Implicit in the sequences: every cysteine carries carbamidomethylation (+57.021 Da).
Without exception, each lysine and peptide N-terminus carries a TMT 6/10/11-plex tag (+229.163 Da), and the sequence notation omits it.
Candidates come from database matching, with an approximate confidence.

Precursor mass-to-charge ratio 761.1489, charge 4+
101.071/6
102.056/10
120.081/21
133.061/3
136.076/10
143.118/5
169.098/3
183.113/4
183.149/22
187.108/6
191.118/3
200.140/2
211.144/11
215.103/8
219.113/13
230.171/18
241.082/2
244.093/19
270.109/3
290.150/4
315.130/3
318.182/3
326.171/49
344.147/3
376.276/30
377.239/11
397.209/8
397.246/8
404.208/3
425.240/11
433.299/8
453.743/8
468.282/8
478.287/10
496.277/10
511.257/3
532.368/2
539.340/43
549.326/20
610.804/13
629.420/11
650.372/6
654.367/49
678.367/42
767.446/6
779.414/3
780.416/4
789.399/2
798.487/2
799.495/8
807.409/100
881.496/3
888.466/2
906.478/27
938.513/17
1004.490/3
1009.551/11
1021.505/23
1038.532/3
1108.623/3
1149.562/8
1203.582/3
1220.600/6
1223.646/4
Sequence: FTAEEVDQAFAVAPIDVAGNIDYK (99%)
Modified residues: only the fixed ones
Formula: C133[13C]8H215N29[15N]2O43
Theoretical neutral mass: 3040.5799 Da
Backbone bonds with an ion: 18 of 23
From protein: Myosin light chain 2 Mlc2a (myl7, Q801M3)
Species: Danio rerio
Stretches of unproven order: F10-I15
Fragment annotation: 376.276 (y1), 539.340 (y2), 654.367 (y3), 767.446 (y4), 881.496 (y5), 938.513 (y6), 1009.551 (y7), 1108.623 (y8), 1223.646 (y9), 377.239 (b1), 478.287 (b2), 549.326 (b3), 678.367 (b4), 807.409 (b5), 906.478 (b6), 1021.505 (b7), 1149.562 (b8), 1220.600 (b9), 496.277 (y7-18^2), 789.399 (b5-18), 888.466 (b6-18), 1203.582 (b9-17), 650.372 (a4), 779.414 (a5), 169.098 (int AP), 183.149 (int PI-28), 187.108 (int VD-28), 191.118 (int AF-28), 211.144 (int PI), 215.103 (int VD), 219.113 (int AF), 244.093 (int DQ), 290.150 (int AFA), 315.130 (int DQA), 318.182 (int FAV), 326.171 (int PID), 344.147 (int EVD), 397.209 (int APID), 425.240 (int PIDV), 101.071 (imm(Q)), 102.056 (imm(E)), 120.081 (imm(F)), 136.076 (imm(Y)), 230.171 (intact tag)

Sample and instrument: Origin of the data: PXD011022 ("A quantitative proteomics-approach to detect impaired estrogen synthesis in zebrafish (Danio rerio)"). Sample species: Danio rerio. Zebrafish were exposed for 21 days to the aromatase inhibitor fadrozole at 0, 0.1, 1 and 10 µg/L in a fish short-term reproduction assay to link aromatase inhibition with reproductive effects. Liver and gonad proteomes of each sex were quantified by TMT-6plex, with the dose groups and replicates pooled into one multiplexed run per tissue. Experimental condition: material: liver; time: 21 days exposure. The digest was prepared with trypsin. What were the spectra measured on? Q Exactive.